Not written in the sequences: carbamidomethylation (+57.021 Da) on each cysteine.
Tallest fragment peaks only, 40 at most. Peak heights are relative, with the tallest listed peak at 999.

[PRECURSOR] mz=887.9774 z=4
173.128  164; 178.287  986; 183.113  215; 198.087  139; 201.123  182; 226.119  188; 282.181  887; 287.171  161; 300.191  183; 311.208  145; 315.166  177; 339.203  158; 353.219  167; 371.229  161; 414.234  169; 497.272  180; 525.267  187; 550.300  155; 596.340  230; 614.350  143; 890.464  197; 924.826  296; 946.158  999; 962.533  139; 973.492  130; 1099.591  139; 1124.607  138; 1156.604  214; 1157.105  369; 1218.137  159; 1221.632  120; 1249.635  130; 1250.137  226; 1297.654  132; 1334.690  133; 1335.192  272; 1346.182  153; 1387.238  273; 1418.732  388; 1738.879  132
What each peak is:
  173.13 a2
  183.11 b2-H2O
  201.12 b2
  226.12 internal-PAG
  282.18 b3-H2O
  300.19 b3
  315.17 internal-SIN
  339.20 internal-PAGL
  371.23 internal-TVVA
  414.23 y4-NH3
  525.27 internal-PAGLGE
  550.30 y10++
  596.34 b7-H2O
  614.35 b7
  946.16 y27+++
  962.53 y9
  1099.59 y10
  1124.61 y21-CH4SO++
  1156.60 y21++
  1157.11 y21++ isotope
  1249.64 y23++
  1250.14 y23++ isotope
  1297.65 y24-NH3++
  1334.69 y25++
  1335.19 y25++ isotope
  1418.73 y27++
Sequences that fit:
* VTVVASGVPAGLGEPVFDRLDADIAHALM(+15.99)SINAVK (high, 90%)
Chemical formula: C157H258N42O49S
Theoretical neutral mass: 3547.8709 Da
Cleavages seen: 9 of 34
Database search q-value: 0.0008

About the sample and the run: Sample species: Escherichia coli. The study develops and validates false-discovery-rate estimation for protein-protein interactions identified by crosslinking mass spectrometry in E. coli. In this dataset, complexes affinity-purified from E. coli K12 strains with endogenously SPA-tagged RpoB, NusG or YacL were crosslinked with the photoactivatable crosslinker sulfo-SDA. Crosslinked peptides were separated by size exclusion and acquired per fraction in duplicate injections to map the binding site of YacL on RNA polymerase. Recorded for this sample: run type: fraction series; strain: K12; material: affinity pull-down eluate from cell lysate; genotype: SPA-tagged nusG; treatment: anti-FLAG pull-down, bait NusG; extract: sulfo-SDA crosslinked tryptic peptides, peptide size exclusion fraction; fraction: SEC fraction 05. Enzyme: trypsin. Analysis was carried out on Orbitrap Fusion Lumos.